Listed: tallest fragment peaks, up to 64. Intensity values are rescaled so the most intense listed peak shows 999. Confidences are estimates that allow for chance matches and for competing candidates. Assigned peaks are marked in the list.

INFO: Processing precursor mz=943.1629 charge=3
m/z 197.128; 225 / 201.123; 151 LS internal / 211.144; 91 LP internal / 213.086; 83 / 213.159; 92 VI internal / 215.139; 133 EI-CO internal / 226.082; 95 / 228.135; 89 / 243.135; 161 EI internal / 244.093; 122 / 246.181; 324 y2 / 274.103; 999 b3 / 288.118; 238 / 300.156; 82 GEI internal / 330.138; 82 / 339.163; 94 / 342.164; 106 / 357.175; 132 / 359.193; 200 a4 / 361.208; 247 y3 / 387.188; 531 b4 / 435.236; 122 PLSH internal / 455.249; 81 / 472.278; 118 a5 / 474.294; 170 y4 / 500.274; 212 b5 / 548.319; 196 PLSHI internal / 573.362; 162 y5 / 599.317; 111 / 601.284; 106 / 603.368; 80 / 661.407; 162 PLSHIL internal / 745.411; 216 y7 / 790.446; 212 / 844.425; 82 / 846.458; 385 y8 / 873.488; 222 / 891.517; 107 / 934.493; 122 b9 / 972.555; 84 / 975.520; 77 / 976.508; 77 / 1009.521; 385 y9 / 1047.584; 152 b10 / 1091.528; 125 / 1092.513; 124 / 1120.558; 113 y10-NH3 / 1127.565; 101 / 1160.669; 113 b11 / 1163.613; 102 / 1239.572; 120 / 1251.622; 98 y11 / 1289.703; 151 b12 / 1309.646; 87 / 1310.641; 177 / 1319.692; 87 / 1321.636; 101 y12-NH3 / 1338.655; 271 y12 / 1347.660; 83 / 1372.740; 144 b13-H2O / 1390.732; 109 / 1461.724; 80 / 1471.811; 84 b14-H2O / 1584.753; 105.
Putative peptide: SGEILPLSHILETVSNQYTGDVIDVK [high]
Modified residues: none | Calculated monoisotopic mass: 2826.4651 Da | Precursor mass error: +0.6 ppm | Explained intensity: 63% | Bond coverage: 16 of 25 | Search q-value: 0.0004 | Organism: Cupriavidus metallidurans

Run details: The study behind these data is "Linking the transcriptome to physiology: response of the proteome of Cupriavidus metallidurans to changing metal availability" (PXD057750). organism=Cupriavidus metallidurans CH34. Sample conditions: medium: Tris-buffered mineral salt medium with sodium gluconate. Enzyme used for proteolysis: trypsin. Run on Orbitrap Exploris 480, fragmented with HCD.